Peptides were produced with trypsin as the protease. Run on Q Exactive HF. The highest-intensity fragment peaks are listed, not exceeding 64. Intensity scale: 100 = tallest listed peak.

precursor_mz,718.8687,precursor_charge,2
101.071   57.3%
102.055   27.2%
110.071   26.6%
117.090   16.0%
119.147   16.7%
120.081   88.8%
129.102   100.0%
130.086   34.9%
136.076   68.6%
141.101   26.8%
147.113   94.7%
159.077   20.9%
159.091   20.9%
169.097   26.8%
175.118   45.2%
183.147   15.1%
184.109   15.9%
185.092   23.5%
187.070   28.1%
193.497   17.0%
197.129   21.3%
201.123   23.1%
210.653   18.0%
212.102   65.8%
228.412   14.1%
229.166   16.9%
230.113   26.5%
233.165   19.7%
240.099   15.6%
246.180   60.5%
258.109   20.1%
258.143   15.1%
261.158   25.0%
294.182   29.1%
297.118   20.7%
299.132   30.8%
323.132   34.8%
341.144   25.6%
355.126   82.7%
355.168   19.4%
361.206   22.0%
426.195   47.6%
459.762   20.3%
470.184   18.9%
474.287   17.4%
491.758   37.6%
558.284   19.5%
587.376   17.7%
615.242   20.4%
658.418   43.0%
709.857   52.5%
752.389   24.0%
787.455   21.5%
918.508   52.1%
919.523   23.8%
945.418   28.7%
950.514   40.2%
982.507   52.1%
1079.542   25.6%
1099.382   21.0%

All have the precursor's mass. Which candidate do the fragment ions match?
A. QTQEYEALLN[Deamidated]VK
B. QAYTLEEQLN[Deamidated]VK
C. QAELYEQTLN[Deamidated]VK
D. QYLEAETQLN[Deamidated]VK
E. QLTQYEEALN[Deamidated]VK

Option A. The counts of b and y ions that match are 10 for A, 4 for B, 4 for C, 4 for D and 4 for E.

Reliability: secure
Peak assignments:
101.071	a1
102.055	imm E
129.102	y1-H2O
130.086	y1-NH3
136.076	imm Y
147.113	y1
212.102	b2-H2O
230.113	b2
246.180	y2
341.144	b3-NH3
361.206	y3
470.184	b4-NH3
474.287	y4
587.376	y5
658.418	y6
709.857	precursor-H2O++
787.455	y7
945.418	b8-H2O
950.514	y8
1079.542	y9